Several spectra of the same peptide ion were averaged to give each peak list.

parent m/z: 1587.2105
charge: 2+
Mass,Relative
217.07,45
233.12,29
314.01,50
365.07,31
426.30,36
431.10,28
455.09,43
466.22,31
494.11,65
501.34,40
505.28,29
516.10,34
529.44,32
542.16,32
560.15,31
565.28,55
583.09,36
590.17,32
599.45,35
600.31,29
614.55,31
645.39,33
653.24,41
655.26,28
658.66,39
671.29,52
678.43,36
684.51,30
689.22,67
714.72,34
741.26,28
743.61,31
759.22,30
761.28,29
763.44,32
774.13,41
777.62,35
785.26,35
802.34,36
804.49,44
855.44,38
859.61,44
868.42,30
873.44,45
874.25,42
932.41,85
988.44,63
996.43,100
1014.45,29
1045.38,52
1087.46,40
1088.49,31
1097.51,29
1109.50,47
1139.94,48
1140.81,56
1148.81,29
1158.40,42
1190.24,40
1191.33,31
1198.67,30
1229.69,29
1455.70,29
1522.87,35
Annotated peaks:
- 365.07: y3 +AM(+15.99)K
- 494.11: y4 +E
- 565.28: y5 +A
- 678.43: y6 +I
- 996.43: y9 +GNM(+15.99)
- 1109.50: y10 +I
- 1522.87: y29 2+
- 560.15: b5
- 689.22: b6 +E
- 802.34: b7 +L
- 873.44: b8 +A
- 988.44: b9 +D
- 1087.46: b10 +V
- 1158.40: b11 +A
- 1229.69: b12 +A
- 542.16: b5-H2O
- 671.29: b6-H2O
- 855.44: b8-H2O
- 1088.49: b10 isotope
Potential peptides: {"EVEDSELADVAAVSAGN(+0.98)NYEIGNM(+15.99)IAEAM(+15.99)K": "tentative", "EVEDSELADVAAVSAGNN(+0.98)YEIGNM(+15.99)IAEAM(+15.99)K": "tentative"}
Same sequence; the site is what is uncertain.

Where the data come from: Species sampled: Zea mays. Fragmentation by HCD. Fragment m/z values are accurate only to about 0.5.